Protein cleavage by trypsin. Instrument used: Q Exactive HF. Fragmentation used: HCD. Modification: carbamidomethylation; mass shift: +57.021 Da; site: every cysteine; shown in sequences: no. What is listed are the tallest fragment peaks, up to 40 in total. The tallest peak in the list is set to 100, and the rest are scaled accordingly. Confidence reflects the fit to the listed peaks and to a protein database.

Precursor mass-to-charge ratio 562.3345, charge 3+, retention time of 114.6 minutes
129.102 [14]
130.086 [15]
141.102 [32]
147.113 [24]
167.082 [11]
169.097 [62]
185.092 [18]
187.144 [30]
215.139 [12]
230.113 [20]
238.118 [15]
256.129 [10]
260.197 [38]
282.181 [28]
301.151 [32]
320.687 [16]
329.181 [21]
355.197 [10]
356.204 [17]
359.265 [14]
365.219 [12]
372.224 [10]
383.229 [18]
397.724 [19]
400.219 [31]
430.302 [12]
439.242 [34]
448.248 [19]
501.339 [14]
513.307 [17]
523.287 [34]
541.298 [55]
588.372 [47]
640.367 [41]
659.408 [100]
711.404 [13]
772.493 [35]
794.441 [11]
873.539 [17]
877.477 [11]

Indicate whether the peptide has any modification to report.
No, none to report.

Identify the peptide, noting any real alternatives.
PAITSAVATTIASAAVIK
Estimated probability: 0.99
Alternative assignments: none

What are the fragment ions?
mz,ion
659.41,y(7)
169.10,b(2)
541.30,b(6)
588.37,y(6)
640.37,b(7)
260.20,y(2)
772.49,y(8)
523.29,b(6)-H2O
301.15,internal ASAA
141.10,a(2)
187.14,internal IT-CO
282.18,b(3)
147.11,y(1)
329.18,internal SAVA
230.11,internal ASA
383.23,b(4)
873.54,y(9)
130.09,y(1)-NH3
359.27,y(3)
501.34,y(5)
129.10,y(1)-H2O
711.40,b(8)
430.30,y(4)
215.14,internal IT
365.22,b(4)-H2O
794.44,b(9)-H2O

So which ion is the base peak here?
The ion at m/z 659.408 is y(7), corresponding to the last 7 residues (ASAAVIK), charge 1+.

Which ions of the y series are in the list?
y1, y2, y3, y4, y5, y6, y7, y8 and y9.

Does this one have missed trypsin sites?
It has none.

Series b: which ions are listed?
b2, b3, b4, b6, b7 and b8.